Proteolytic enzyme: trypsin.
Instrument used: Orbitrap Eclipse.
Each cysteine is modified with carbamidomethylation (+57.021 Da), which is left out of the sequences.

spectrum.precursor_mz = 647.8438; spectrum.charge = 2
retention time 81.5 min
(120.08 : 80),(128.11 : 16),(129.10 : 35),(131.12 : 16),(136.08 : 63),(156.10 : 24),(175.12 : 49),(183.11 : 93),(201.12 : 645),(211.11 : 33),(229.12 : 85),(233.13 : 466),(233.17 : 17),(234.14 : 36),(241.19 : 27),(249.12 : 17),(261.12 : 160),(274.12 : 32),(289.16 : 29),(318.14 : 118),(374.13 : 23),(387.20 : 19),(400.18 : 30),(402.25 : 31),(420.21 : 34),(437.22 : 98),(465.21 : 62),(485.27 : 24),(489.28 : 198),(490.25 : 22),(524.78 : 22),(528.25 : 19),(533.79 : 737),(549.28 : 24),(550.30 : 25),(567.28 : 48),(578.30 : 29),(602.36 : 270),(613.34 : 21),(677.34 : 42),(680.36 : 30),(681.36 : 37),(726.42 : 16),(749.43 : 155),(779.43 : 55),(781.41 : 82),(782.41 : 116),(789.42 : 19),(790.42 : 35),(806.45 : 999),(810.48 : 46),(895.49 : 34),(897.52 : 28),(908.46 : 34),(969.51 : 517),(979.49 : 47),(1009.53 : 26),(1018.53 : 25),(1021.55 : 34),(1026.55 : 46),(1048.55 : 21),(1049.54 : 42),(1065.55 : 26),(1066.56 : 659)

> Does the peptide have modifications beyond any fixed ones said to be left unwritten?
No, nothing to report.

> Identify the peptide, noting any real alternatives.
EVPYGFLSLNR (99%)

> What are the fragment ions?
y(1) 175.12 | y(2) 289.16 | y(3) 402.25 | y(4) 489.28 | y(5) 602.36 | y(6) 749.43 | y(7) 806.45 | y(8) 969.51 | y(9) 1066.56 | y(9)²⁺ 533.79 | b(2) 229.12 | y(7)-NH3 789.42 | y(9)-NH3 1049.54 | y(9)-H2O²⁺ 524.78 | b(2)-H2O 211.11 | b(5)-H2O 528.25 | a(2) 201.12 | int. PY-CO 233.13 | int. PY 261.12 | int. PYG 318.14 | int. PYGF 465.21 | int. PYGFL 578.30 | F immonium 120.08 | Y immonium 136.08

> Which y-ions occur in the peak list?
y1, y2, y3, y4, y5, y6, y7, y8 and y9.